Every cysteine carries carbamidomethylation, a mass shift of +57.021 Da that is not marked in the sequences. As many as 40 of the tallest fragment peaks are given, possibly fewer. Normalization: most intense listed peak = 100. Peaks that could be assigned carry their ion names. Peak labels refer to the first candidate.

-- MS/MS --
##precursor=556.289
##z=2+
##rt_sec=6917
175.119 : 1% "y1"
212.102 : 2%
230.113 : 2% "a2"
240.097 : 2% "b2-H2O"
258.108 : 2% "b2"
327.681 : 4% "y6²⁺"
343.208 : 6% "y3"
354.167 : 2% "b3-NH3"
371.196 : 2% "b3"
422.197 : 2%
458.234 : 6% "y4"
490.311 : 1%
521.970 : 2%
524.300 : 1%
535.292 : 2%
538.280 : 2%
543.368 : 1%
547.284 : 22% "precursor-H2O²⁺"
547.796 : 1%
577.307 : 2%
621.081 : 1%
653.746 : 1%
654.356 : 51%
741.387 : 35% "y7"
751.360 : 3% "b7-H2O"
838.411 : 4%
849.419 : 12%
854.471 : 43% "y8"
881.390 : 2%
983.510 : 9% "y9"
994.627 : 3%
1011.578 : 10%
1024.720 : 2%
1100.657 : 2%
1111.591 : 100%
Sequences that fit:
#1 QELSPVDAPR: confident, 99%
PTMs: none
Elemental formula: C47H78N14O17
Matched intensity: 41%
Cleavages seen: 7 of 9
Protein: RNA helicase (LOC112286819, A9RTW1)
Protein positions: 2084-2093
Taxon: Physcomitrium patens
Observed mass: 1110.563 Da

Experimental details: The sample under study is from Physcomitrium patens. Proteolysis: trypsin. These spectra were measured on LTQ Orbitrap Velos.